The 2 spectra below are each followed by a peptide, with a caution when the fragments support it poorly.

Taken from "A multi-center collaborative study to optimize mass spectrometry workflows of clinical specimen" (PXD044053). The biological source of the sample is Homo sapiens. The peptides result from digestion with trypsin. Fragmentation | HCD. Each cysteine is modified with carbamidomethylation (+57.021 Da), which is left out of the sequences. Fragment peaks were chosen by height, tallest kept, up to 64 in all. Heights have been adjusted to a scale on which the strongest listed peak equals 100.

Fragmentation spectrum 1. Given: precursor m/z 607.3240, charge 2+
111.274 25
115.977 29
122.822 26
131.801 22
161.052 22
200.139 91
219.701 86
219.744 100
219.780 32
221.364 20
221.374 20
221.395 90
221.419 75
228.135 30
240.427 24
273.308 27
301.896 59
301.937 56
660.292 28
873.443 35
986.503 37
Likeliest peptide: unknown

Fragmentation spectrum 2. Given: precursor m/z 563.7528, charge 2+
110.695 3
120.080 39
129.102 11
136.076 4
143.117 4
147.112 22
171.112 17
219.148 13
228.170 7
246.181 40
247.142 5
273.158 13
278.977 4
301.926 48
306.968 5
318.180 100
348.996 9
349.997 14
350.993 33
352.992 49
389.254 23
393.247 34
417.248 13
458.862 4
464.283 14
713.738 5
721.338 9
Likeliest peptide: unassigned